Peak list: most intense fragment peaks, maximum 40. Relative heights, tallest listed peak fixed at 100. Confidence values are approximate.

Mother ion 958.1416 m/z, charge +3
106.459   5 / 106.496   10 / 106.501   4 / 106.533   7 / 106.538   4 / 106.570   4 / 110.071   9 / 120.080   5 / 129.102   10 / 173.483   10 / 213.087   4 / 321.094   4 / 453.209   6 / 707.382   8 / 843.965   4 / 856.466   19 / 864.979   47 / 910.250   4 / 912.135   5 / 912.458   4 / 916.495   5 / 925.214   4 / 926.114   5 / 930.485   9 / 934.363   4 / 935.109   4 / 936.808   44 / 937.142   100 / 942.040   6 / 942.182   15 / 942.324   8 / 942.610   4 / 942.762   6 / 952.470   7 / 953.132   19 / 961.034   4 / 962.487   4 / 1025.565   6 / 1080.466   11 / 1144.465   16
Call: [Acetyl]-M[Oxidation]MEELHSLDPRRQELLEARFTGVG
Chance of being right: 0.35
Next best: [Acetyl]-MM[Oxidation]EELHSLDPRRQELLEARFTGVG, probability 0.25
Peak identities, assuming the first: immonium H 110.07, immonium F 120.08, b2 321.09, internal HSLD 453.21, y7 707.38, y15-NH3 2+ 856.47, y15 2+ 864.98, prec-CH4SO 3+ 936.81, prec-CH4SO 3+ isotope 937.14, prec-NH3 3+ 952.47, b9-CH4SO 1080.47, b9 1144.47

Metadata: The analysed material came from Homo sapiens. Experimental condition: run type: fraction series; strain: SK-N-MC expressing HLA-A*02:01; material: cells; health: Ewing sarcoma; treatment: interferon gamma; dose: 100 IU/mL; time: 24 h; extract: HLA class I peptides (bb7.2 immunoprecipitation); fraction: 9. Was there a digestion step? No, the peptides were measured without protease treatment. Spectra were acquired by HCD fragmentation; the instrument was Orbitrap Fusion.